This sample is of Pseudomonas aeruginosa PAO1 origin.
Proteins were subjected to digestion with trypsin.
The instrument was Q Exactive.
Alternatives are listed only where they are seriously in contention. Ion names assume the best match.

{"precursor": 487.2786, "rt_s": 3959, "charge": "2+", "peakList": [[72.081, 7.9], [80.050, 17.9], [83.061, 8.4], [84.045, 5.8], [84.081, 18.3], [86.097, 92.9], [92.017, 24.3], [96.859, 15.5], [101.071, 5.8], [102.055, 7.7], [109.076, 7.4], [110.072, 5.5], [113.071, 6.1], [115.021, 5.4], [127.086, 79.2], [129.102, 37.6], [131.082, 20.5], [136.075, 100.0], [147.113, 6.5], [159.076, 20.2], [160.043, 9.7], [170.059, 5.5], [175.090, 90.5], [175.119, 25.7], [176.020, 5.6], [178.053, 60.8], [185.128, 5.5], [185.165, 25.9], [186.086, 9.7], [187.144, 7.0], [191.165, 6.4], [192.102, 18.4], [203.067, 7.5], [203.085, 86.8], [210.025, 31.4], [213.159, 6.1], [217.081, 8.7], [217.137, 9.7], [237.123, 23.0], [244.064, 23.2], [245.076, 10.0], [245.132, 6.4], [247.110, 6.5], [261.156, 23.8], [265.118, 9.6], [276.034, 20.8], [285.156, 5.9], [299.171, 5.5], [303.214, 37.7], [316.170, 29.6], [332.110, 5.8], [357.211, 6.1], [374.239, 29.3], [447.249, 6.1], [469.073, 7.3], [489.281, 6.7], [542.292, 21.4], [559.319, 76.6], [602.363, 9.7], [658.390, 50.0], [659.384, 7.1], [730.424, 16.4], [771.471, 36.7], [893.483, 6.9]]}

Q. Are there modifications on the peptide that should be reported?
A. Negative.

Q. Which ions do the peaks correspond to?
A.
| m/z | ion |
|---|---|
| 147.113 | y1 +K |
| 261.156 | y2 +N |
| 374.239 | y3 +L |
| 559.319 | y5 +GQ |
| 658.390 | y6 +V |
| 771.471 | y7 +L |
| 203.085 | b2 +AM |
| 316.170 | b3 +L |
| 129.102 | y1-H2O |
| 357.211 | y3-NH3 |
| 542.292 | y5-NH3 |
| 175.090 | a2 |
| 285.156 | VGQ internal |
| 299.171 | GQL internal |
| 72.081 | imm(V) |
| 84.045 | imm(Q-NH3) |
| 84.081 | imm(K-NH3) |
| 86.097 | imm(L/I) |
| 101.071 | imm(Q) |

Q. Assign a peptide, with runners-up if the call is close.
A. AMLVGQLNK - very high

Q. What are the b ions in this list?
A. b2 and b3.

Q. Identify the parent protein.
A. Transcriptional regulator MraZ (mraZ, Q9HVZ4), residues 108 to 116.

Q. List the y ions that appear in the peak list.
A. y1, y2, y3, y5, y6 and y7.